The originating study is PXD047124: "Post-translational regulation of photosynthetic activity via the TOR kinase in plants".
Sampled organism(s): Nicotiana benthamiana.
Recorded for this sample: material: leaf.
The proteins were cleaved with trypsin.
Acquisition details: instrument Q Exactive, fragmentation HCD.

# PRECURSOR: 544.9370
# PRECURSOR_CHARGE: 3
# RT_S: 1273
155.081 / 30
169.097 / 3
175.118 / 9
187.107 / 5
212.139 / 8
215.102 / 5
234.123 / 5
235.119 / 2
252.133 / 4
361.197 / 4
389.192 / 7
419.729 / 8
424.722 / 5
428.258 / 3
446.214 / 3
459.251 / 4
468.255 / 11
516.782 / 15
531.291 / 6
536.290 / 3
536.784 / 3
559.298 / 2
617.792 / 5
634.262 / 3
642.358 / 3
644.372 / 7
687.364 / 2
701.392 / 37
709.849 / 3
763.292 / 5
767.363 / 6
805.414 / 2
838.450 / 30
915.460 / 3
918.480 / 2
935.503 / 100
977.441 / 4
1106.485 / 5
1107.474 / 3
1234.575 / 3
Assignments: {"y5": 634.262, "y8": 977.441, "y9": 1106.485, "y10": 1234.575, "y10++": 617.792, "y12++": 709.849, "y13++": 767.363, "b2": 215.102, "a2": 187.107}
What it could be:
  VDAIKETLENDEEK - 90%
Modifications: none; Elemental formula: C68H113N17O29; Calculated monoisotopic mass: 1631.7890 Da; Error: +0.1 ppm; Matched intensity: 10%; Cleavages seen: 6 of 13; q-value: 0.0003; Observed mass: 1631.789 Da; Order taken from the database: A3-I4, T7-E9, N10-K14